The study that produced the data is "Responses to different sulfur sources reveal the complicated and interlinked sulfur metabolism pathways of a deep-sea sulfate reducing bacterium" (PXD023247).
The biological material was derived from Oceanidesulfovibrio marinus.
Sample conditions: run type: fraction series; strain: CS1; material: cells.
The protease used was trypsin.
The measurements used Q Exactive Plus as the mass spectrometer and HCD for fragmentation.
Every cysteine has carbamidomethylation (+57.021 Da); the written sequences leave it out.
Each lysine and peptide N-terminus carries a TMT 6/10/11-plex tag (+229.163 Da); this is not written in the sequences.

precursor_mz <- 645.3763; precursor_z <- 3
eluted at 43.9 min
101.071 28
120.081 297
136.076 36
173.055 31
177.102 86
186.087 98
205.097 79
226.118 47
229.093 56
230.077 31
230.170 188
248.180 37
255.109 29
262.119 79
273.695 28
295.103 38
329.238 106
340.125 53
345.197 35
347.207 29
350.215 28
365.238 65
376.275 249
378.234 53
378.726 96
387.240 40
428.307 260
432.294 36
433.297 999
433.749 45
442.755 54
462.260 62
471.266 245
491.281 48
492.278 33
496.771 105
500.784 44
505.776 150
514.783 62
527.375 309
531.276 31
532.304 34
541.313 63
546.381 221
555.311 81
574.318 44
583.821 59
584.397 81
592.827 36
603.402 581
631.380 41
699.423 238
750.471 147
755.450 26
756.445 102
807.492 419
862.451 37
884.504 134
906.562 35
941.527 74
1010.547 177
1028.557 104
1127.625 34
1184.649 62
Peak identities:
| m/z | ion |
|---|---|
| 376.275 | y1 +K |
| 433.297 | y2 +G |
| 546.381 | y3 +L |
| 273.695 | y3(2+) |
| 603.402 | y4 +G |
| 750.471 | y5 +F |
| 807.492 | y6 +G |
| 906.562 | y7 +V |
| 329.238 | b1 +V |
| 428.307 | b2 +V |
| 527.375 | b3 +V |
| 584.397 | b4 +G |
| 699.423 | b5 +D |
| 756.445 | b6 +G |
| 884.504 | b7 +Q |
| 941.527 | b8 +G |
| 1028.557 | b9 +S |
| 1127.625 | b10 +V |
| 1184.649 | b11 +G |
| 1010.547 | b9-18 |
| 173.055 | internal GD |
| 177.102 | internal GF-28 |
| 186.087 | internal GQ |
| 205.097 | internal GF |
| 230.077 | internal GDG |
| 262.119 | internal GFG |
| 101.071 | imm(Q) |
| 120.081 | imm(F) |
| 230.170 | cleaved tag |
Rank 1: VVVGDGQGSVGFGLGK [almost certain]
Elemental formula: C81[13C]8H146N20[15N]2O25
Bond coverage: 15 of 15
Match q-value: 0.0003
Protein: Small ribosomal subunit protein uS5 (rpsE, A0A6P1ZFA3)
Precursor neutral mass: 1933.107 Da
Order taken from the database: none